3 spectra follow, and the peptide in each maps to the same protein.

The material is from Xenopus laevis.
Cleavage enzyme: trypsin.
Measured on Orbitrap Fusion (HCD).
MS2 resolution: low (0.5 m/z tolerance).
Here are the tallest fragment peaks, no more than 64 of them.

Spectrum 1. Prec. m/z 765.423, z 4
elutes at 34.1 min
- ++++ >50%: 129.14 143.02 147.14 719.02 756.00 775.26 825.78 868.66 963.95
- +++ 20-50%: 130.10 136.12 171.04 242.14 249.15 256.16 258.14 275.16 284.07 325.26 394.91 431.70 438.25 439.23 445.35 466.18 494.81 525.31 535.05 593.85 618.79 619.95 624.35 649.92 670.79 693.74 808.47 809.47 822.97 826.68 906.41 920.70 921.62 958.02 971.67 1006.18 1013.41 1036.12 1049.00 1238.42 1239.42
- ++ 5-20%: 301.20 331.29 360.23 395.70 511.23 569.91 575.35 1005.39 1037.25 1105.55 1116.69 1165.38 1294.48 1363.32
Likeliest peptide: AVATIKPAHVLQEKEEQHQIAIVSYQK - firm
What each peak is: [(129.14, "y1-H2O+"), (143.02, "a2+"), (868.66, "y22+++"), (147.14, "y1+"), (825.78, "y21+++"), (171.04, "b2+"), (808.47, "y7+"), (525.31, "y4+"), (921.62, "y8+"), (445.35, "b9++"), (1036.12, "y17++"), (494.81, "b10++"), (438.25, "y3+"), (1238.42, "y21++"), (136.12, "immonium Y"), (593.85, "y10++"), (809.47, "y7+ iso1"), (624.35, "y5+"), (670.79, "b18+++ or b13-H2O++"), (906.41, "y23+++ or y15-H2O++"), (242.14, "b3+"), (971.67, "b10-NH3+ or b26+++"), (325.26, "b4-H2O+"), (258.14, "y2-NH3+"), (275.16, "y2+"), (1005.39, "b18++")]

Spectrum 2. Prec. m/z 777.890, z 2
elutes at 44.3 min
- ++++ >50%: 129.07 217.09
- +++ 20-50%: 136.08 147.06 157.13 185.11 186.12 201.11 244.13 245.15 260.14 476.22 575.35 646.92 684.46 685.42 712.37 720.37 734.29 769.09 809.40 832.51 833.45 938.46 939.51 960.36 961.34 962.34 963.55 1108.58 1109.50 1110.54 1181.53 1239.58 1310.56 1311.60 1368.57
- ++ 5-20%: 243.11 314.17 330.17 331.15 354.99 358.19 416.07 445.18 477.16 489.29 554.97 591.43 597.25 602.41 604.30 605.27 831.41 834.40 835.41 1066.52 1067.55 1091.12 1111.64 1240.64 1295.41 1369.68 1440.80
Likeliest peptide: MLEDKESFVSELK - firm
What each peak is: [(217.09, "a2+"), (129.07, "y1-H2O+"), (245.15, "b2+"), (147.06, "y1+"), (260.14, "y2+"), (1181.53, "y10+"), (712.37, "y12++"), (938.46, "y8+"), (1310.56, "y11+"), (769.09, "precursor-H2O++"), (1311.60, "y11+ iso1"), (476.22, "y4+"), (646.92, "y11-H2O++"), (809.40, "y7+"), (575.35, "y5+"), (489.29, "b4+"), (591.43, "y10++"), (243.11, "y2-NH3+"), (1066.52, "y9+"), (1295.41, "b11+")]

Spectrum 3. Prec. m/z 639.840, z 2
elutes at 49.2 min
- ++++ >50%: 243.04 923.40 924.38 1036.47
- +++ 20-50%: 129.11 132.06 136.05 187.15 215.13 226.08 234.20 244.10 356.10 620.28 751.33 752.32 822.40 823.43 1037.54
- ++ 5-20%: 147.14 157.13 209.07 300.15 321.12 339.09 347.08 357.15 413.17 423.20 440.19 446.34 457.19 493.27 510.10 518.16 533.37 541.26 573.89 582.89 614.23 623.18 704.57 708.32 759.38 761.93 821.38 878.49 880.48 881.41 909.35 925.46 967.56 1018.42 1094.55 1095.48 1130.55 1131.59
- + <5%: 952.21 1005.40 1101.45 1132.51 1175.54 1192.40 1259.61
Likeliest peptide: NQLTAMSSVLSK - firm
What each peak is: [(243.04, "b2+"), (923.40, "y9+"), (1036.47, "y10+"), (924.38, "y9+ iso1"), (226.08, "b2-NH3+"), (751.33, "y7+"), (1037.54, "y10+ iso1"), (356.10, "b3+"), (822.40, "y8+"), (215.13, "a2+"), (129.11, "y1-H2O+"), (620.28, "y6+"), (752.32, "y7+ iso1"), (823.43, "y8+ iso1"), (234.20, "y2+"), (533.37, "y5+"), (347.08, "y3+"), (147.14, "y1+"), (339.09, "b3-NH3+"), (440.19, "b4-NH3+"), (573.89, "y11-H2O++"), (1018.42, "y10-H2O+"), (357.15, "b3+ iso1"), (457.19, "b4+"), (446.34, "y4+"), (582.89, "y11++"), (1132.51, "b11+")]

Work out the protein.
Eukaryotic translation initiation factor 3 subunit A (eif3a.L, A0A1L8FIA3).

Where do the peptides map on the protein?
NQLTAMSSVLSK (521-532), AVATIKPAHVLQEKEEQHQIAIVSYQK (533-559), MLEDKESFVSELK (753-765).

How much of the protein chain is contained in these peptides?
Out of 1390 residues, 52; that is 4%.